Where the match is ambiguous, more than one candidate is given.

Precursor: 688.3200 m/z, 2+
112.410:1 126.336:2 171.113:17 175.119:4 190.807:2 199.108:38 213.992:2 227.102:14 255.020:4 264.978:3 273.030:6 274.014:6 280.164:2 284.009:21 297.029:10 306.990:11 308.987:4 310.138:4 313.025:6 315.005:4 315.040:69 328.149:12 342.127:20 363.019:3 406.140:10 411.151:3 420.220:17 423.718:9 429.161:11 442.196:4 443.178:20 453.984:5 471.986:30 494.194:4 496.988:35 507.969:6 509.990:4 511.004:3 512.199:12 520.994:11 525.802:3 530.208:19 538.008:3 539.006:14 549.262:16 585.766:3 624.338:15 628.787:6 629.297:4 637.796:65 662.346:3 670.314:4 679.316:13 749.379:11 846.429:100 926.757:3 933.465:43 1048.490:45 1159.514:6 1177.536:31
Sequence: TPEDSPSLETGSR (confidence 99%)
PTMs: none
Elemental formula: C55H90N16O25
Mass error: -0.6 ppm
Intensity explained: 63%
Neutral mass: 1374.625 Da
Residues whose order the peaks leave open: T10-S12
Assigned peaks: 171.113 [a2] | 175.119 [y1] | 199.108 [b2] | 227.102 [PE internal] | 310.138 [b3-H2O] | 328.149 [b3] | 342.127 [PED internal] | 420.220 [y4] | 423.718 [y8^2] | 429.161 [PEDS internal] | 443.178 [b4] | 512.199 [b5-H2O] | 530.208 [b5] | 549.262 [y5] | 628.787 [y12-H2O^2] | 637.796 [y12^2] | 662.346 [y6] | 679.316 [prec-H2O^2] | 749.379 [y7] | 846.429 [y8] | 933.465 [y9] | 1048.490 [y10] | 1159.514 [y11-H2O] | 1177.536 [y11]

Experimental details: The analysed material came from Homo sapiens. Fragmentation technique: HCD.